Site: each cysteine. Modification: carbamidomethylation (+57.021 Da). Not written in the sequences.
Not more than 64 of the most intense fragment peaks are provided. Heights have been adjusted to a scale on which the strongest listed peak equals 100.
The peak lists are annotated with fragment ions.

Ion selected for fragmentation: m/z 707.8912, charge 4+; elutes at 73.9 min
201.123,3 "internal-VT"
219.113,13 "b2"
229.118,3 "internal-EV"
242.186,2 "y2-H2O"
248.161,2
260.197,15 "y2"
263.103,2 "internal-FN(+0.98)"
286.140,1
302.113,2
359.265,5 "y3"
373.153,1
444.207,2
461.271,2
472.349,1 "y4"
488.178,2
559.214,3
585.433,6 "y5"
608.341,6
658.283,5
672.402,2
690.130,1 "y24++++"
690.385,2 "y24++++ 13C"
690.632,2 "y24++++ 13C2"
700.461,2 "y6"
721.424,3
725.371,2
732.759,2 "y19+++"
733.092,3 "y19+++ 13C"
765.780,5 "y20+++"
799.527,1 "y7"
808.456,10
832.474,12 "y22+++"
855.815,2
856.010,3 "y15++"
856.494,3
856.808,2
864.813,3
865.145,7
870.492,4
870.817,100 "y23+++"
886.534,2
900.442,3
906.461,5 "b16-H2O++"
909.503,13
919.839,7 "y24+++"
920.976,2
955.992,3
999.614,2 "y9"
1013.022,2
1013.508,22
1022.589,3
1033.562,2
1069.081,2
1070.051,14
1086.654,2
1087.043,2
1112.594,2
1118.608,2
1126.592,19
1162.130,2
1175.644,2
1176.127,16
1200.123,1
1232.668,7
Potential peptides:
#1 AFN(+0.98)AEVTLRDIERLEAAEVDLLVLK, 75%

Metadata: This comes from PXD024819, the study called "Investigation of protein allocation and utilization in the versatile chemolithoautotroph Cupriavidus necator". Sample origin: Cupriavidus necator H16. Sample conditions: strain: H16 (DSM 428); genome: GCA_000009285.2; material: whole cells; setting: chemostat steady state; medium: minimal medium, ammonium limitation (fructose carbon source); dilution rate: 0.20 per hour. Proteins were cut into peptides with trypsin. Instrument used: Q Exactive HF. Fragmentation used: HCD.